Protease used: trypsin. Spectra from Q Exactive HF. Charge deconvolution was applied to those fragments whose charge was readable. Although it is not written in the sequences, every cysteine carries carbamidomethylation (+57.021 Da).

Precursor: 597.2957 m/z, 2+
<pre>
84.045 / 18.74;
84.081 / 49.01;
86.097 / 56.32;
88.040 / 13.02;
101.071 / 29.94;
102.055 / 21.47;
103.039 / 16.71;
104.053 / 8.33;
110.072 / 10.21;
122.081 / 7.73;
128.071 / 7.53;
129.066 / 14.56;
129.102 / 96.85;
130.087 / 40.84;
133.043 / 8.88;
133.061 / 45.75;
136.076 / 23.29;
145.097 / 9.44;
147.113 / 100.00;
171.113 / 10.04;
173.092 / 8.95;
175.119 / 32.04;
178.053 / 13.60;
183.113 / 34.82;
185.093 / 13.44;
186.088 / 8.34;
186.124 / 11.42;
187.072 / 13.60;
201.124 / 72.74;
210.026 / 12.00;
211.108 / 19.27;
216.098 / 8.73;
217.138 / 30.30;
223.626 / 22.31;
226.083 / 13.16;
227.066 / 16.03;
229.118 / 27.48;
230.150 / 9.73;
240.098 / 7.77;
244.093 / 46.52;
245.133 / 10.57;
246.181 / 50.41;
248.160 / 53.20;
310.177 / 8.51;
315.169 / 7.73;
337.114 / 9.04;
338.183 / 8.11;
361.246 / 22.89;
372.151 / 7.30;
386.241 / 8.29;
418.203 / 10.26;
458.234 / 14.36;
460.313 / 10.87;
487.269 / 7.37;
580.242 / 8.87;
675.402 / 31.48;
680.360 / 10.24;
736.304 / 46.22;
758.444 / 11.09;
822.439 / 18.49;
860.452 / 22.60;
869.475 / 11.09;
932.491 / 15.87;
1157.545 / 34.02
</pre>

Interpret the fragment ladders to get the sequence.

The precursor appears at m/z 597.2957 with charge 2+; its neutral mass is 1192.577 Da.

y ladder from the C-terminus, baseline water + proton = 19.018:
y1 147.113: +128.095 = K
y2 248.160: +101.047 = T
y3 361.246: +113.086 = L/I
y4 460.313: +99.067 = V
y6 675.402: +215.089 = possibly N + T, or Q + S
y7 822.439: +147.037 = M(+15.99)
How far from the last y ion to MH+? 371.15 = an open gap

b ions read from the N-terminal end; the starting point is a proton (1.007):
b2 244.093: +243.086 = possibly D + Q, or E + N, or G + W
b3 372.151: +128.058 = Q

These singly charged ions give only part of the sequence: (243.086 Da)QM(ox)(215.089 Da)VLTK. Each L may be isoleucine.

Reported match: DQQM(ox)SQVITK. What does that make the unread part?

Gap 243.086 -> DQ (243.086)
Gap 215.089 -> SQ (215.091)
Peptide mass: 1192.576 Da (calculated).

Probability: 99%
Explained peaks: 147.113 [y1], 129.102 [y1-18], 86.097 [imm. L/I], 248.160 [y2], 84.081 [imm. K-17], 244.093 [b2], 130.087 [y1-17], 675.402 [y6], 101.071 [imm. Q], 361.246 [y3], 84.045 [imm. Q-17], 822.439 [y7], 227.066 [b2-17], 932.491 [y8-18], 226.083 [b2-18], 88.040 [a1], 758.444 [y7-64], 460.313 [y4], 230.150 [y2-18], 216.098 [a2], 104.053 [imm. M], 315.169 [int SQV], 372.151 [b3]